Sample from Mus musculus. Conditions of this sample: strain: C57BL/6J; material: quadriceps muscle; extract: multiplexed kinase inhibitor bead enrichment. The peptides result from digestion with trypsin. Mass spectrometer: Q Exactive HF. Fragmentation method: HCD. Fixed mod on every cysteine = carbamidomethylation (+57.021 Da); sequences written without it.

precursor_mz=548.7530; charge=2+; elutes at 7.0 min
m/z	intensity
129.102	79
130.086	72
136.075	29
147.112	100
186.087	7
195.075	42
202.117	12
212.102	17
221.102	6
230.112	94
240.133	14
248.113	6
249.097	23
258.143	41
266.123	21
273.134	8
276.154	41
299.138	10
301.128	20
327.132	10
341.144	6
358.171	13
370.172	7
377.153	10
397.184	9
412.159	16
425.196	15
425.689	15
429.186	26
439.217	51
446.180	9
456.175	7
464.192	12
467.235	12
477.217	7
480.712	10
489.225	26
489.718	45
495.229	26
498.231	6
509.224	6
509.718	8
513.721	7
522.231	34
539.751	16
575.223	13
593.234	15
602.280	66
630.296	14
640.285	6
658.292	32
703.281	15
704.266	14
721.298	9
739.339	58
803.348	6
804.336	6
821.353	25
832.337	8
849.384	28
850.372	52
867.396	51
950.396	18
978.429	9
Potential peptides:
#1 TQQHYYEK - 99%
PTMs: none
Molecular formula: C49H69N13O16
Calculated mass: 1095.4985 Da
Share of listed intensity explained: 82%
Bond coverage: 7 of 7
Precursor neutral mass: 1095.491 Da
Stretches of unproven order: none
Assigned peaks: 147.112 is y1; 276.154 is y2; 439.217 is y3; 602.280 is y4; 739.339 is y5; 370.172 is y5^2+; 867.396 is y6; 498.231 is y7^2+; 230.112 is b2; 358.171 is b3; 495.229 is b4; 658.292 is b5; 821.353 is b6; 950.396 is b7; 129.102 is y1-H2O; 130.086 is y1-NH3; 258.143 is y2-H2O; 849.384 is y6-H2O; 850.372 is y6-NH3; 425.196 is y6-H2O^2+; 425.689 is y6-NH3^2+; 978.429 is y7-NH3; 489.225 is y7-H2O^2+; 489.718 is y7-NH3^2+; 212.102 is b2-H2O; 341.144 is b3-NH3; 477.217 is b4-H2O; 640.285 is b5-H2O; 803.348 is b6-H2O; 804.336 is b6-NH3; 202.117 is a2; 467.235 is a4; 630.296 is a5; 539.751 is p-H2O^2+; 266.123 is internal QH; 273.134 is internal HY-CO; 299.138 is internal YY-CO; 301.128 is internal HY; 327.132 is internal YY; 429.186 is internal QHY; 456.175 is internal YYE; 464.192 is internal HYY; 593.234 is internal HYYE; 136.075 is imm(Y)